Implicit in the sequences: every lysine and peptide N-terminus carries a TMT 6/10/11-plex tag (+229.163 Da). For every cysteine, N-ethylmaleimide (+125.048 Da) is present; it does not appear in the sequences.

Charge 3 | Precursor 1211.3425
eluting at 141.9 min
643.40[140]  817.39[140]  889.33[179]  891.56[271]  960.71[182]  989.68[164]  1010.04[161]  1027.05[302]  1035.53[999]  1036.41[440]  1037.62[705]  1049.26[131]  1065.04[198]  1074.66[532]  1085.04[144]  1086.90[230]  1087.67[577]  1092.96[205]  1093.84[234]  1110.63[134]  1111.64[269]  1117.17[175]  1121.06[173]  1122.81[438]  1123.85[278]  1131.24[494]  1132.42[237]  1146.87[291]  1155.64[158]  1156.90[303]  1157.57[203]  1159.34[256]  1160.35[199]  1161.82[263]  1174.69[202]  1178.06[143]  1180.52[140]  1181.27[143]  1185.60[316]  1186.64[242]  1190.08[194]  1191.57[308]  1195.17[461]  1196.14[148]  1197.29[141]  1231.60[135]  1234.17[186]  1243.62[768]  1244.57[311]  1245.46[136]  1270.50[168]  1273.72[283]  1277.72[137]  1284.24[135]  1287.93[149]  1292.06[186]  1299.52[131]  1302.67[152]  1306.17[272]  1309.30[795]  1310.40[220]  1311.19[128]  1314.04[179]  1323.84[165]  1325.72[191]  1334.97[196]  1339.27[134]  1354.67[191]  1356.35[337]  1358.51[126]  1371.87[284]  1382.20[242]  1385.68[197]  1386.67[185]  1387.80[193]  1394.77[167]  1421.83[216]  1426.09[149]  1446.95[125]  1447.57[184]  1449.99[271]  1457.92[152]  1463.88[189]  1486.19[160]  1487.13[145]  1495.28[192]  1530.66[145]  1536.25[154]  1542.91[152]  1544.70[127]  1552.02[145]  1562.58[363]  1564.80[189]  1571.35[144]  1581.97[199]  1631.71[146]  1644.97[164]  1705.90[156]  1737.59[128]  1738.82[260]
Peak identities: 1035.53 -> y14^2+, 1243.62 -> y9 or b17^2+, 1074.66 -> b14^2+, 1131.24 -> b15^2+, 1195.17 -> b16^2+, 1562.58 -> b11, 1185.60 -> b8, 1371.87 -> y10, 1273.72 -> y18^2+, 1186.64 -> b8 iso1, 1421.83 -> b21^2+, 1495.28 -> y21^2+, 1447.57 -> b10, 960.71 -> b12^2+, 889.33 -> y5, 1644.97 -> y24^2+, 1010.04 -> b13^2+, 1486.19 -> b22^2+ or y21-H2O^2+, 643.40 -> b4, 1544.70 -> b11-H2O or y22^2+
Candidate peptides:
* NSIVWQEVFDDKVELQPGTVVEVWK (firm)
Monoisotopic mass: 3630.9906 Da
Precursor mass error: +4.1 ppm
Explained intensity: 27%
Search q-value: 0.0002
Protein match: Beta-hexosaminidase subunit beta (Hexb, P20060)
Location: 380-404
Organism: Mus musculus
Measured neutral mass: 3631.006 Da
Order taken from the database: S2-V4, W5-E7, F9-D10, P17-V20, E22-K25

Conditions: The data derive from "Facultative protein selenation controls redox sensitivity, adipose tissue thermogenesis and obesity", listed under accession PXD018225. Material from Mus musculus was analysed. Proteins were cut into peptides with trypsin. Data were collected with CID fragmentation on LTQ Orbitrap Velos. Fragments were measured at unit resolution, so match them within 0.5 m/z.